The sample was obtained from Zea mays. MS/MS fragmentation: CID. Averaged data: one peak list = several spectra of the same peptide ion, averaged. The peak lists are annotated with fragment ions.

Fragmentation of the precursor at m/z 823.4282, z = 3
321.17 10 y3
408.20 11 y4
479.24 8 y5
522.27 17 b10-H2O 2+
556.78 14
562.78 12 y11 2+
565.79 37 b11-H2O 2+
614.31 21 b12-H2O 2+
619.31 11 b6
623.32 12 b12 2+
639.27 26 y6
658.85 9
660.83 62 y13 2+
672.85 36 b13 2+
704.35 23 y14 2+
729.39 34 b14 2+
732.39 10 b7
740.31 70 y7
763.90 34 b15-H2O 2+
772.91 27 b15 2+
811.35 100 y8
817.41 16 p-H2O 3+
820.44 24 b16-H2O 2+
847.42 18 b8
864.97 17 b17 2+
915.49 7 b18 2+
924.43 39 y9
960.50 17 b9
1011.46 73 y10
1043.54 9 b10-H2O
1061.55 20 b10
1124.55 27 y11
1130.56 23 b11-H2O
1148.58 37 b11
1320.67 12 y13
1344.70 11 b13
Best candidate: DGHPLVLDLTSPVISLATC[Carbamidomethyl]ASSSK
How sure: confident
Elemental formula: C106H178N28O37S
Theoretical neutral mass: 2467.2628 Da
Intensity explained: 98%
Bond coverage: 16 of 23
Residues whose order the peaks leave open: D1-V6, S22-K24